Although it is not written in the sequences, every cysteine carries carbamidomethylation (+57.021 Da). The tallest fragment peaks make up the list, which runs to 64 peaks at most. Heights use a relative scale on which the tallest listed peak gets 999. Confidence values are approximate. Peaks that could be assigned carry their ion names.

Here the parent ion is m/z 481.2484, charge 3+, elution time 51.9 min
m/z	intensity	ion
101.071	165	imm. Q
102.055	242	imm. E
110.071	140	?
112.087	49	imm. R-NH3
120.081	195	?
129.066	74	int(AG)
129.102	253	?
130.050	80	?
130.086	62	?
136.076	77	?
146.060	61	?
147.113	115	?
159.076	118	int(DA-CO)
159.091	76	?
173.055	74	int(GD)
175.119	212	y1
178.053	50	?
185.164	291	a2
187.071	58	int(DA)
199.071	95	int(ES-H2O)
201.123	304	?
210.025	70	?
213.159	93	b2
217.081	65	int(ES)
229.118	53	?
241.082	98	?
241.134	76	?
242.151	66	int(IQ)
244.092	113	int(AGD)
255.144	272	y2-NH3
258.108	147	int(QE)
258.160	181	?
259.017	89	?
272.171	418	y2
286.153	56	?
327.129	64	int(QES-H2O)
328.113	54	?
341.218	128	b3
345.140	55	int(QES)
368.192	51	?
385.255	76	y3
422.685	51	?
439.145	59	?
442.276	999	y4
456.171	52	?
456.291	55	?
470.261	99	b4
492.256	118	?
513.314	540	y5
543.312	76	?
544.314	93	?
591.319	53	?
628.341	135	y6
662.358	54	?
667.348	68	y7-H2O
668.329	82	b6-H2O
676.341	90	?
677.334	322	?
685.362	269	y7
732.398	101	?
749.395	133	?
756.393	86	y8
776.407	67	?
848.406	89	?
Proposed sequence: VIQESEAGDAGLPR
Estimated confidence: near certain, 99%
Other candidates: -
PTMs: none; Chemical formula: C60H100N18O23; Precursor error: +1.7 ppm; Intensity explained: 59%; Backbone bonds with an ion: 11 of 13; Taxon: Homo sapiens

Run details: The biological material was derived from Homo sapiens. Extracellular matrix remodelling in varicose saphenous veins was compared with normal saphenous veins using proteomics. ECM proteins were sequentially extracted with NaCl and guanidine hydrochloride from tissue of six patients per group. Experimental condition: material: saphenous vein tissue; clinical group: normal saphenous vein; extract: 4 M guanidine hydrochloride extract. Protein cleavage by trypsin. Spectra were acquired by HCD fragmentation.